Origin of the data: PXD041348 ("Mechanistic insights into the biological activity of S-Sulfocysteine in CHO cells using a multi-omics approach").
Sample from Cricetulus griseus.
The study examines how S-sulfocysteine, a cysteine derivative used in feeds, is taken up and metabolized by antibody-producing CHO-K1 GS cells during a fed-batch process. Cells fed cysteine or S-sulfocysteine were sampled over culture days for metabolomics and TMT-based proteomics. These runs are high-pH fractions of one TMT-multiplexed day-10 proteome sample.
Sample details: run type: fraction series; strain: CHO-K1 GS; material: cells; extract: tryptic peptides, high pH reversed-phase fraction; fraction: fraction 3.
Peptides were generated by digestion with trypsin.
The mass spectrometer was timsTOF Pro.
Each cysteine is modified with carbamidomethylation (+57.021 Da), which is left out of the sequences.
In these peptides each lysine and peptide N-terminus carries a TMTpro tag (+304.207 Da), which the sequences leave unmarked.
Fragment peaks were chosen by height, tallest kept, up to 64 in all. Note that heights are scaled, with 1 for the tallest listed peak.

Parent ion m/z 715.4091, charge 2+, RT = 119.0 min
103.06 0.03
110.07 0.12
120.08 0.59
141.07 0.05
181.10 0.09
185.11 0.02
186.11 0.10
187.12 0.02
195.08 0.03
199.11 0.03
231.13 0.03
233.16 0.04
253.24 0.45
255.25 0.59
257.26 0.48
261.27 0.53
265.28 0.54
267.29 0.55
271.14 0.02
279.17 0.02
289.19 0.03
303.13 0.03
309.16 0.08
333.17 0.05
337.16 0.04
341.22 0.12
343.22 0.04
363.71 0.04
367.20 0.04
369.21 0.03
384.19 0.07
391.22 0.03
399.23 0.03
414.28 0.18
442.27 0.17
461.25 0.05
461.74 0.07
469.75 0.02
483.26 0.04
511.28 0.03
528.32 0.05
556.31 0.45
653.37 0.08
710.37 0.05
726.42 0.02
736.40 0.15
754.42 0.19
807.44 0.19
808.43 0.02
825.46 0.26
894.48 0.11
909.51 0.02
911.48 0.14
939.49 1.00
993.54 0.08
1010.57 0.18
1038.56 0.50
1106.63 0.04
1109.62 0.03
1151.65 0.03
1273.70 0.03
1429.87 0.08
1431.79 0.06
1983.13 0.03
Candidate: HNPTANVLFL (0.99)
Molecular formula: C60[13C]7H105N15[15N]2O17 | Calculated monoisotopic mass: 1428.8050 Da | Explained intensity: 49% | Cleavages seen: 8 of 9 | Species: Cricetulus griseus | Neutral mass: 1428.804 Da | Specificity: one end was not made by the enzyme
Annotation: {"y2": 279.17, "b1": 442.27, "b2": 556.31, "b3": 653.37, "b4": 754.42, "b5": 825.46, "b6": 939.49, "b7": 1038.56, "b8": 1151.65, "b4-H2O": 736.40, "b5-H2O": 807.44, "b5-NH3": 808.43, "b6-H2O++": 461.25, "b6-NH3++": 461.74, "b7-NH3++": 511.28, "a1": 414.28, "a2": 528.32, "a4": 726.42, "a7": 1010.57, "internal PT-H2O": 181.10, "internal PT": 199.11, "internal PTANV": 483.26, "H immonium": 110.07, "F immonium": 120.08}